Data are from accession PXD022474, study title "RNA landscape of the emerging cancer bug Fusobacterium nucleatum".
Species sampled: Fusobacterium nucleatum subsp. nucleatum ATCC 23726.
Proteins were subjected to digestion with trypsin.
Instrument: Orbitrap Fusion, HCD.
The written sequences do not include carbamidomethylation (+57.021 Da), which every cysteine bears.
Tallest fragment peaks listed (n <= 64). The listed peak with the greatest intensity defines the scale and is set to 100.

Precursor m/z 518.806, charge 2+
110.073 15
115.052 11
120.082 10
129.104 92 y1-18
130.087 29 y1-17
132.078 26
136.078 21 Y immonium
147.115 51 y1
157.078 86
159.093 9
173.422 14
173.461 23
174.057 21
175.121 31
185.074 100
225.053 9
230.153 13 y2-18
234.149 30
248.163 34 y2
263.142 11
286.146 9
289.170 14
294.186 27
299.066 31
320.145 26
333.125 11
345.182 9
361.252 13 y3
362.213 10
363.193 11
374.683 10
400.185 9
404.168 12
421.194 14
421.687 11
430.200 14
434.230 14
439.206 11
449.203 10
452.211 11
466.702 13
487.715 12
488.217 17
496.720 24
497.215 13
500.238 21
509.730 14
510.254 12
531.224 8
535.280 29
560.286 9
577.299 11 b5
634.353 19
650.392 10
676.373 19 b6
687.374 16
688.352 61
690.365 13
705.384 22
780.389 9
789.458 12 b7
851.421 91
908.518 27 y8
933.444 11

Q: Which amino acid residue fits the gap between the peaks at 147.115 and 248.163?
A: A difference of 101.048 is observed; it matches threonine (T), residue mass 101.048.

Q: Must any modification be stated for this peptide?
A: No.

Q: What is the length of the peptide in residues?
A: Residue count: 9.

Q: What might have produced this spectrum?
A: KGEVYVLTK (0.99)